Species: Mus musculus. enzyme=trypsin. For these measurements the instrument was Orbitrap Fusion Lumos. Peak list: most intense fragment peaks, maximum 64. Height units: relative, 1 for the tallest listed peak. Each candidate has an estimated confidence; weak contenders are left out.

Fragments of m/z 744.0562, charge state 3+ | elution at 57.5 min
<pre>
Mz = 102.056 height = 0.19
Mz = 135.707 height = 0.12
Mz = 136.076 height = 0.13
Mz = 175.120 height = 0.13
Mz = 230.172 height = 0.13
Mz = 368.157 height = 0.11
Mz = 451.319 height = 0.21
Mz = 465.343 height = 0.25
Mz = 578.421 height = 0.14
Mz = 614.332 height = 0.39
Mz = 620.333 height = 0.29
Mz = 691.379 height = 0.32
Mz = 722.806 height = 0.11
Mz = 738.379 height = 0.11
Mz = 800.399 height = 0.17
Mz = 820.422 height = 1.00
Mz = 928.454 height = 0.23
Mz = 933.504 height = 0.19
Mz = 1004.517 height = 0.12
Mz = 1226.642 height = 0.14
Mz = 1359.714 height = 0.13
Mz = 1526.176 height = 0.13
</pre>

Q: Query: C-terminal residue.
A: R, arginine.

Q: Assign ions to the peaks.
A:
  175.120 y1
  614.332 y4
  800.399 y6
  928.454 y7
  620.333 b2
  691.379 b3
  820.422 b4
  933.504 b5
  738.379 p-NH3 3+
  102.056 imm. E
  136.076 imm. Y

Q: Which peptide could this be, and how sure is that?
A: (+304.21)-WEAEIAANIQADYLYR
Reliability: 0.99

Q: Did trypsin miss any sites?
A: No.

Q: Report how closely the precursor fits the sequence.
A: Theoretical m/z 744.0536; mass error +3.4 ppm.